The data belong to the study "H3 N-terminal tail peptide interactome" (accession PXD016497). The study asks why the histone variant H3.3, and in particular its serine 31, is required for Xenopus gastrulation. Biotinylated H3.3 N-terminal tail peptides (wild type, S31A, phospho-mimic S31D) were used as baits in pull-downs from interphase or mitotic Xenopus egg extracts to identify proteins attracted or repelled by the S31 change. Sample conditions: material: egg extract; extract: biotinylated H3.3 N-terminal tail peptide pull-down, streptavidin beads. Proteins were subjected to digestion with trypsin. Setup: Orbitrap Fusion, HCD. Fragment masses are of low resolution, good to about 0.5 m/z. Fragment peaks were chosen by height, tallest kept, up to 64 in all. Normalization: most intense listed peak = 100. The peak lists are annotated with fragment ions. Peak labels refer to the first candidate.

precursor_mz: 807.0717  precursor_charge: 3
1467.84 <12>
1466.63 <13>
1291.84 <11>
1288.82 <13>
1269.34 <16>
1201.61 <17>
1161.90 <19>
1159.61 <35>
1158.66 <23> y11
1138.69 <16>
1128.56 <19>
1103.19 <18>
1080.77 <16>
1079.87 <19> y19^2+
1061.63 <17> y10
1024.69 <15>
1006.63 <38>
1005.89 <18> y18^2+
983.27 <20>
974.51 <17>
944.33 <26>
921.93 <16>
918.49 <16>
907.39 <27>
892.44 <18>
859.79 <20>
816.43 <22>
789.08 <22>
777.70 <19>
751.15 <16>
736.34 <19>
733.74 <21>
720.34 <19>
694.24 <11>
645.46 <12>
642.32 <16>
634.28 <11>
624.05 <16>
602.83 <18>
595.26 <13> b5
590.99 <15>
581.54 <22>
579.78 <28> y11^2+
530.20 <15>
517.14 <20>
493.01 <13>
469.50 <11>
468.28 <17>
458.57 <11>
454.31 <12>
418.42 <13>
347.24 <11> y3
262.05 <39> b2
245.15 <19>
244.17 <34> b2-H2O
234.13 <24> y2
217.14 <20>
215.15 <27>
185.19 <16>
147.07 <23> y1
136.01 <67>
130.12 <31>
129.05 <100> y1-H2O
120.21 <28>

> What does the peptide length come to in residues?
Residues: 21.

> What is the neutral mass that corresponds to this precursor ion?
Using (m/z − 1.00728) × 3, the mass is 2418.193 Da.

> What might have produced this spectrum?
FNFGEEDFKFPPKDGFVALSK 99%